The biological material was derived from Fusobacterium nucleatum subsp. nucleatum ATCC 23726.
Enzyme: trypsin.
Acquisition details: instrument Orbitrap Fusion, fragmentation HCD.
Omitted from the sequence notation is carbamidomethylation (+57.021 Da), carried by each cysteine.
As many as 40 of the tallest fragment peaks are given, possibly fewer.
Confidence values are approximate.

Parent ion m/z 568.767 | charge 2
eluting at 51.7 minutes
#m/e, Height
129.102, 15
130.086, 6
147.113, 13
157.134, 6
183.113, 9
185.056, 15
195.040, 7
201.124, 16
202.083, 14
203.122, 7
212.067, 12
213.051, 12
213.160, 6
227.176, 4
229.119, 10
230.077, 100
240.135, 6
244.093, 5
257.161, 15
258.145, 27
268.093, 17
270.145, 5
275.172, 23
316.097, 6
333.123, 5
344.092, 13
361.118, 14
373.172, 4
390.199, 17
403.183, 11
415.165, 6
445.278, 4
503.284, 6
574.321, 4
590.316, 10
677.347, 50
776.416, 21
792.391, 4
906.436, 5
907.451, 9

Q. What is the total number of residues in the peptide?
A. 10 residues.

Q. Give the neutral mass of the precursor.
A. Neutral mass = 2 × (m/z − 1.00728) = 1135.519 Da.

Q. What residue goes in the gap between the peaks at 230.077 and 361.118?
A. The spacing of 131.041 matches methionine (M), whose residue mass is 131.040.

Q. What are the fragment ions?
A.
y1 +K	147.113
y2 +Q	275.172
y3 +D	390.199
y4 +L	503.284
y5 +S	590.316
y6 +S	677.347
y7 +V	776.416
y8 +M	907.451
b2 +DN	230.077
b3 +M	361.118
y1-H2O	129.102
y1-NH3	130.086
y2-H2O	257.161
y2-NH3	258.145
y3-NH3	373.172
b2-H2O	212.067
b2-NH3	213.051
b3-NH3	344.092
a2	202.083
a3	333.123
int(SL-H2O)	183.113
int(SL)	201.124
int(DQ)	244.093
int(SSLD)	403.183

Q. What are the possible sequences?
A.
1. DNMVSSLDQK 99%
Probably mixed in: LDNSMENAIK (2+, m/z 567.78): b2 229.119, y4 445.278, y5 574.321, y7 792.391, y8 906.436